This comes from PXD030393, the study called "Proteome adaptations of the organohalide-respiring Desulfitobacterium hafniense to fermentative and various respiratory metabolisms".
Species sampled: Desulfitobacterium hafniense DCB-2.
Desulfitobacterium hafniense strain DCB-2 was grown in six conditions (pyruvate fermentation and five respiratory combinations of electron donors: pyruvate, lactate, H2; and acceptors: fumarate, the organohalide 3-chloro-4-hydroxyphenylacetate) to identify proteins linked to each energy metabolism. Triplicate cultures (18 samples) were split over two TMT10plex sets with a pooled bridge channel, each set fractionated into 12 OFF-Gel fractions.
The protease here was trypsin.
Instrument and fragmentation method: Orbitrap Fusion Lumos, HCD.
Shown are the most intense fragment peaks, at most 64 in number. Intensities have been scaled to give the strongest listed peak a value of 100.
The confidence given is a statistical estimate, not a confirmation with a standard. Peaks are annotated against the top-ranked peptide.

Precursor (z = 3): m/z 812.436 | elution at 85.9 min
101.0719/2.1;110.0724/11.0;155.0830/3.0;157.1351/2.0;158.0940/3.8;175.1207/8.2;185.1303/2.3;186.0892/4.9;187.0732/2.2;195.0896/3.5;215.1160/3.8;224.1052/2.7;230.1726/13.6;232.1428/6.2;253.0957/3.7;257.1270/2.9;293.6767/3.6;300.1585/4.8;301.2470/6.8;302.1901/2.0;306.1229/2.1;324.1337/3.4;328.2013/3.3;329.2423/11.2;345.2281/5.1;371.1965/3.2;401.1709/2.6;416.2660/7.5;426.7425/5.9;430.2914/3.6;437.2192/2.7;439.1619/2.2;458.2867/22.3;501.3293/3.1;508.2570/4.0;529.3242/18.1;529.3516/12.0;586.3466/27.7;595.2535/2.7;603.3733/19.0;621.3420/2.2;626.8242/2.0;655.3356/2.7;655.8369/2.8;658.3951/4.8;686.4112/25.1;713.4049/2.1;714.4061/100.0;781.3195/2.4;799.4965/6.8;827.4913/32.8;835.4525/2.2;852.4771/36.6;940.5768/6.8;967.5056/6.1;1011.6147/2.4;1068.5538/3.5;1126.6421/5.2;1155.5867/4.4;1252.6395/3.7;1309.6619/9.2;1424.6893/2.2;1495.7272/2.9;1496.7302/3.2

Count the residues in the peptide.
Peptide length = 22 residues.

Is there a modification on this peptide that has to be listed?
Yes, record a TMT 6/10/11-plex tag on the N-terminus.

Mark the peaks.
175.1207 (y1), 232.1428 (y2), 345.2281 (y3), 416.2660 (y4), 529.3516 (y5), 658.3951 (y6), 852.4771 (y8), 426.7425 (y8^2), 967.5056 (y9), 1068.5538 (y10), 1155.5867 (y11), 1252.6395 (y12), 626.8242 (y12^2), 1309.6619 (y13), 655.3356 (y13^2), 1424.6893 (y14), 1495.7272 (y15), 329.2423 (b1), 458.2867 (b2), 529.3242 (b3), 586.3466 (b4), 714.4061 (b5), 827.4913 (b6), 940.5768 (b7), 1011.6147 (b8), 1126.6421 (b9), 158.0940 (y1-NH3), 215.1160 (y2-NH3), 328.2013 (y3-NH3), 835.4525 (y8-NH3), 301.2470 (a1), 430.2914 (a2), 501.3293 (a3), 686.4112 (a5), 799.4965 (a6), 155.0830 (internal GP), 157.1351 (internal IA-CO), 185.1303 (internal IA), 186.0892 (internal GQ), 187.0732 (internal AD), 195.0896 (internal HG), 253.0957 (internal DH), 257.1270 (internal AGQ), 300.1585 (internal IAD), 306.1229 (internal HGE-H2O), 324.1337 (internal HGE), 371.1965 (internal GELA), 401.1709 (internal PSTD), 437.2192 (internal HGEL), 439.1619 (internal DHGE), 595.2535 (internal PSTDHG), 101.0719 (immonium Q), 110.0724 (immonium H), 230.1726 (intact tag), 655.8369 (y13^2 M+1), 1496.7302 (y15 M+1)

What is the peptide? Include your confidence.
(tmt)-VEAGQIIADGPSTDHGELALGR
Estimated confidence: 99%
Could also be: none

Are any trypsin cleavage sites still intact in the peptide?
It has none.

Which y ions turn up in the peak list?
y1, y2, y3, y4, y5, y6, y8, y9, y10, y11, y12, y13, y14 and y15.

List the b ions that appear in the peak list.
b1, b2, b3, b4, b5, b6, b7, b8 and b9.